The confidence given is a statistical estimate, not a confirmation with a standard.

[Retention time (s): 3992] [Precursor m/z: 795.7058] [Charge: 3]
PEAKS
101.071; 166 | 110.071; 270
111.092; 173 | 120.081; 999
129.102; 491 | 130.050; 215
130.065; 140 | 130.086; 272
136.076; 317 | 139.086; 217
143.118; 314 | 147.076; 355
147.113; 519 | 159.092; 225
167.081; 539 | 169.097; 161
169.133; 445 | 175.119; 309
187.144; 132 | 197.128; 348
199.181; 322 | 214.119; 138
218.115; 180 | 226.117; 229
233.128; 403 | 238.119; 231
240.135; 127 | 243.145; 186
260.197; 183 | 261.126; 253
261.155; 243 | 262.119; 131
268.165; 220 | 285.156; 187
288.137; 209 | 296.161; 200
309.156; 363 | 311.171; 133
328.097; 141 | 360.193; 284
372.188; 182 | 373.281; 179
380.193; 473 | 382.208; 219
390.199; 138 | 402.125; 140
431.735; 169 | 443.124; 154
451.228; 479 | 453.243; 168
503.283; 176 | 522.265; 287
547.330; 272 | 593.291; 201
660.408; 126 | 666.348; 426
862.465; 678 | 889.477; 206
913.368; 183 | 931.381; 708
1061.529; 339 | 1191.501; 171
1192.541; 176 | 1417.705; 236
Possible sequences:
1. C[+39.9949]TTDENKVPYFNAPVYLENK - 40%
Labelled peaks: 147.11: y1, 261.16: y2, 390.20: y3, 503.28: y4, 666.35: y5, 862.47: y7, 431.74: y7^2, 931.38: b8, 1191.50: b10, 129.10: y1-18, 130.09: y1-17, 243.15: y2-18, 372.19: y3-18, 889.48: y15-18^2, 328.10: b3-18, 443.12: b4-18, 913.37: b8-18, 268.17: internal APV, 360.19: internal VPY, 382.21: internal NAPV, 120.08: imm F, 136.08: imm Y

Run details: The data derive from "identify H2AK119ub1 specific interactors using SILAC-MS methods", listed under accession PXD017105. Source species: Homo sapiens. The sample: strain: HEK293T; material: nuclear extract pull-down; extract: mononucleosome pull-down, in-gel digest; bait: H2AK119ub1 mononucleosome and unmodified H2A mononucleosome mixed. Digestion of the proteins employed trypsin. These are HCD spectra acquired on Q Exactive.